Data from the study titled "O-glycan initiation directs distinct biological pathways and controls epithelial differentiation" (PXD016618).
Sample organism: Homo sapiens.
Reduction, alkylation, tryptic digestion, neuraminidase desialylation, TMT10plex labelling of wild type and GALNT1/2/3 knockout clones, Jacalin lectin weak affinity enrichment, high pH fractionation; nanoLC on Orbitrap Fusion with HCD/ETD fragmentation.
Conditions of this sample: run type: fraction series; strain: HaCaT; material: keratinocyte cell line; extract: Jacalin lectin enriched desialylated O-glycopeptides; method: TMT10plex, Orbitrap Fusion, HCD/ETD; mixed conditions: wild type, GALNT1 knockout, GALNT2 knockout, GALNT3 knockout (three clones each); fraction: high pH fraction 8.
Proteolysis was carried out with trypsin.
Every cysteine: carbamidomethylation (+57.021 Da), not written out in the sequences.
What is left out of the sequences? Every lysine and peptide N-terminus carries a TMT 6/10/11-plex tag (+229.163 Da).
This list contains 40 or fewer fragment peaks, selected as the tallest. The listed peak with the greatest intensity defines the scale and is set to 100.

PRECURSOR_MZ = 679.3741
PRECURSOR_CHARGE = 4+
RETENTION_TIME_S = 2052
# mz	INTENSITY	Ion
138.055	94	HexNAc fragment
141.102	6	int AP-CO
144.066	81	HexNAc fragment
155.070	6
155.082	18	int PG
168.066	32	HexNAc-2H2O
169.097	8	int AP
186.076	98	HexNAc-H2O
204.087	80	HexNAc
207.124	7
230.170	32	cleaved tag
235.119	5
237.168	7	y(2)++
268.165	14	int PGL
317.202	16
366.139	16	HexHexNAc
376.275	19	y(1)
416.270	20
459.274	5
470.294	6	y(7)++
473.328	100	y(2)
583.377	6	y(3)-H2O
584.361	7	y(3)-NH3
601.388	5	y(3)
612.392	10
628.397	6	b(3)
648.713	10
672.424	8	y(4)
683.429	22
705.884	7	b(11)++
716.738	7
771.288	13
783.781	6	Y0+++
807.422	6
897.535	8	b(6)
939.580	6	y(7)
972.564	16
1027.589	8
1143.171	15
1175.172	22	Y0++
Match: RLEPTAPPTM[Oxidation]APGLAQPK, carrying O-linked sugar of composition HexNAc1Hex1 (+365.132 Da) at an undetermined site
Match confidence: probable
Alternatives: none found
Observed mass: 2713.467 Da